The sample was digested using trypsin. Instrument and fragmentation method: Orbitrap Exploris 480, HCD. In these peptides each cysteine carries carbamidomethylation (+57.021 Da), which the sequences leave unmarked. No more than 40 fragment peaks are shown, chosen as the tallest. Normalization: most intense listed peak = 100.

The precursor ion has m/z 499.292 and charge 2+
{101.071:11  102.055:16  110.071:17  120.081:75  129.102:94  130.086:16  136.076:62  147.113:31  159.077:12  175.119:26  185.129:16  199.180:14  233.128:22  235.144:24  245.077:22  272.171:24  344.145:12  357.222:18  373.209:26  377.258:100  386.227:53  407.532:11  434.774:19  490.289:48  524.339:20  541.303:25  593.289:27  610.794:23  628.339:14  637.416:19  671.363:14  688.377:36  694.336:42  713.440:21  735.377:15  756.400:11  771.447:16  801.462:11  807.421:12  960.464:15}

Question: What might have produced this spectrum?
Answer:
1. EDVLLRPR [98%]

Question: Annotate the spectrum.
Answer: [(102.055, "a1"), (175.119, "y1"), (245.077, "b2"), (272.171, "y2"), (344.145, "b3"), (377.258, "y6²⁺"), (434.774, "y7²⁺"), (490.289, "precursor-H2O²⁺"), (637.416, "y5-NH3")]